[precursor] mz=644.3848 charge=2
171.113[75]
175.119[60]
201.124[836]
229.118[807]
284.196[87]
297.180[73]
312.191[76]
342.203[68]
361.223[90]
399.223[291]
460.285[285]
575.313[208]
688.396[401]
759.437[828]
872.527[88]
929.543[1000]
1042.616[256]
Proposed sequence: TLPSFRRALAR
Confidence: 99%
Mods: none
Calculated monoisotopic mass: 1286.7571 Da
Intensity explained: 15%
Cleavages seen: 4 of 10
Residues the ladder does not order: T1-P3, F5-L9
Fragment assignments: y(1) = 175.119 | a(3) = 284.196 | b(3) = 312.191 | b(4) = 399.223 | y(7)-NH3 = 872.527 | b(9) = 1042.616

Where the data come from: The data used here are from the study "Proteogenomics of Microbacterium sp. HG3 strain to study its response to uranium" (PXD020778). Sample species: Microbacterium sp. Conditions of this sample: strain: HG3. Proteins were subjected to digestion with trypsin. Analysis was carried out on Q Exactive HF.